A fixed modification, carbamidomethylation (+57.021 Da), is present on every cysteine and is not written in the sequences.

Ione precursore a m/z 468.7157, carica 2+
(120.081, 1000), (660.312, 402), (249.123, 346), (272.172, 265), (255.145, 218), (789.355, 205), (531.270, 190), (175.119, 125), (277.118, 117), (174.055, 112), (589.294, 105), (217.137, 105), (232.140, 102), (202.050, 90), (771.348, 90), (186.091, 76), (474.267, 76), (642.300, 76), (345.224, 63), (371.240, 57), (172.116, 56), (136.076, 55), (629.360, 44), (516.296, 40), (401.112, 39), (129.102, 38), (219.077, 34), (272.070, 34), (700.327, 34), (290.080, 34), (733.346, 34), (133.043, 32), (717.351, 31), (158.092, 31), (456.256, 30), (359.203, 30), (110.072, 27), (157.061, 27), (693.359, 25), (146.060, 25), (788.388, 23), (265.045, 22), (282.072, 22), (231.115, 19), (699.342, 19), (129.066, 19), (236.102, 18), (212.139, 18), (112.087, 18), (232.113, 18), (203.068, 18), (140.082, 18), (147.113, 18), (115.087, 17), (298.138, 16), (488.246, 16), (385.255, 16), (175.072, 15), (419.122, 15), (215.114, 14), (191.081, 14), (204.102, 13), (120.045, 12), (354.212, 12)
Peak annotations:
- 175.119: y1
- 272.172: y2
- 371.240: y3
- 531.270: y4
- 660.312: y5
- 789.355: y6
- 277.118: b2
- 158.092: y1-17
- 255.145: y2-17
- 354.212: y3-17
- 642.300: y5-18
- 771.348: y6-18
- 249.123: a2
- 272.070: internal-EC-18
- 290.080: internal-EC
- 401.112: internal-EEC-18
- 419.122: internal-EEC
- 112.087: imm(R-17)
- 120.081: imm(F)
- 133.043: imm(C(cam))
Sequence: FEECVPR - 99%
PTMs: only the fixed ones; Elemental formula: C40H61N11O13S; Calculated monoisotopic mass: 935.4171 Da; Precursor error: -0.3 ppm; Bonds covered: 6 of 6; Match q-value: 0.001; Measured neutral mass: 935.417 Da; Order taken from the database: none

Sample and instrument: The study covers Spodoptera frugiperda and Trichoplusia ni. The digestion used trypsin. Charge deconvolution was applied to those fragments whose charge was readable.